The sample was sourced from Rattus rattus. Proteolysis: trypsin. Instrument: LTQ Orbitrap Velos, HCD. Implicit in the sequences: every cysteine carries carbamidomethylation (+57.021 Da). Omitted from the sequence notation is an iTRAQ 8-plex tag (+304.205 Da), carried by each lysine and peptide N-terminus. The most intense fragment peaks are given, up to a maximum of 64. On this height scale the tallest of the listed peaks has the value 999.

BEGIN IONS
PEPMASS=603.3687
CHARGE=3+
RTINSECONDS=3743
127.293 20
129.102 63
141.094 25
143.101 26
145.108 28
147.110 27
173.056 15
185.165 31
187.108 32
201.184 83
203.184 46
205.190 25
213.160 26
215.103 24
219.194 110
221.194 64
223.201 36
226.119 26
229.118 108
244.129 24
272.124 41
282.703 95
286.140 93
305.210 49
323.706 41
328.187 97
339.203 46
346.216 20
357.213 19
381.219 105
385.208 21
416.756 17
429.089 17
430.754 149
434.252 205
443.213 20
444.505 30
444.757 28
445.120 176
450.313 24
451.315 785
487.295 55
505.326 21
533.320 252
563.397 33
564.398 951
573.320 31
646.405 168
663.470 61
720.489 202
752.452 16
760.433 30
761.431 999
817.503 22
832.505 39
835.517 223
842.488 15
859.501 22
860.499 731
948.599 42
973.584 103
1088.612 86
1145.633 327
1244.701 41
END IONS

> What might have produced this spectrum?
EVLDVLDGVLK [0.99]

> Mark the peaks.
[(173.06, "int(DG)"), (185.17, "int(VL-CO)"), (187.11, "int(DV-CO)"), (213.16, "int(VL)"), (215.10, "int(DV)"), (229.12, "int(LD)"), (272.12, "int(DGV)"), (282.70, "y2^2+"), (286.14, "int(LDG)"), (305.21, "intact tag"), (328.19, "int(VLD)"), (385.21, "int(VLDG)"), (434.25, "b1"), (443.21, "int(DVLD)"), (451.32, "y1"), (505.33, "a2"), (533.32, "b2"), (564.40, "y2"), (646.41, "b3"), (663.47, "y3"), (720.49, "y4"), (761.43, "b4"), (817.50, "y5-H2O"), (832.51, "a5"), (835.52, "y5"), (842.49, "b5-H2O"), (860.50, "b5"), (948.60, "y6"), (973.58, "b6"), (1088.61, "b7"), (1145.63, "b8"), (1244.70, "b9")]

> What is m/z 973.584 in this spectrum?
m/z 973.584 is labelled b6, which refers to the first 6 residues (EVLDVL), charge 1+.

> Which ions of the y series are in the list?
y1, y2, y3, y4, y5 and y6.

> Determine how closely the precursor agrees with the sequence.
By calculation the m/z is 603.3712, which means an error of -4.1 ppm.